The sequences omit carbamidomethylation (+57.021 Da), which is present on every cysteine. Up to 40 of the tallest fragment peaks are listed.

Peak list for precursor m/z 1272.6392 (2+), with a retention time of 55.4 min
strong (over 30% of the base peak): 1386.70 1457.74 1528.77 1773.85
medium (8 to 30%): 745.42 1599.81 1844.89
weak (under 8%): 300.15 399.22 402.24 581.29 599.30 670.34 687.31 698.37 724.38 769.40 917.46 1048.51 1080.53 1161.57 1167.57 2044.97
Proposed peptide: GLEVVEAACAAAPQLM(ox)GDTIEGVAR
Confidence: 85%
Other candidates: something else, 15%
Mods: oxidation on M16; Precursor mass error: +11.0 ppm; Matched intensity: 8%; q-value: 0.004; Protein match: methylmalonate-semialdehyde dehydrogenase (CoA acylating) (PPAR00522_LOCUS416, A0A7S0UIT6); Protein positions: 143-167; Precursor neutral mass: 2543.264 Da
Matched peaks: y7 = 745.42, y9 = 917.46, b8 = 769.40, b4 = 399.22, y4 = 402.24, b7 = 698.37, b3 = 300.15

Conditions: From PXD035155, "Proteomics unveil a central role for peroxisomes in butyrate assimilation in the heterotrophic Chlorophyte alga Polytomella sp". Sample species: Polytomella sp. SAG 198.80. Sample conditions: strain: SAG 198.80; material: cells; medium: HBP medium with butyrate (1 gC/L); time: exponential growth phase. Enzyme: trypsin. What were the spectra measured on? Q Exactive HF.